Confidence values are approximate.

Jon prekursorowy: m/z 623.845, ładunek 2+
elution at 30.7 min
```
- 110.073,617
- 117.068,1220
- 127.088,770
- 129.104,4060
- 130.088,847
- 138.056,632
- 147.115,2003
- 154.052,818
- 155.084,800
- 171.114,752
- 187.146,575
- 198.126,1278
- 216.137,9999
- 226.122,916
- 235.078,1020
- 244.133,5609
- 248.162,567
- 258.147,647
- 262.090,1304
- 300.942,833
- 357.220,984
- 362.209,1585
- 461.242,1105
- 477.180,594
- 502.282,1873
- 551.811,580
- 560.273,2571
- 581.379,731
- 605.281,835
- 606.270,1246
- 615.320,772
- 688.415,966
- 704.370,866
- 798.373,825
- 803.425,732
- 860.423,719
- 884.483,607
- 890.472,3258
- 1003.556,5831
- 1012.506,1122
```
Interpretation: [+57.0215]-SVLSDKVANEK
Match confidence: 75%
Runners-up: n/a
Neutral mass: 1245.675 Da
Assignments:
m/z 117.068: a1
m/z 129.104: y1-H2O
m/z 130.088: y1-NH3
m/z 147.115: y1
m/z 171.114: int(VA)
m/z 216.137: a2
m/z 226.122: b2-H2O
m/z 244.133: b2
m/z 258.147: y2-H2O
m/z 357.220: b3
m/z 461.242: y4
m/z 502.282: y9++
m/z 551.811: y10++
m/z 688.415: y6
m/z 890.472: y8
m/z 1003.556: y9

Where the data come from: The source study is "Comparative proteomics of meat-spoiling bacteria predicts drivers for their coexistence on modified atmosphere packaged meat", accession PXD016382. Experimental condition: material: bacterial cells; medium: meat simulation medium; time: exponential growth phase. The peptides result from digestion with trypsin. Fragment spectra were generated by HCD and measured on Q Exactive HF-X.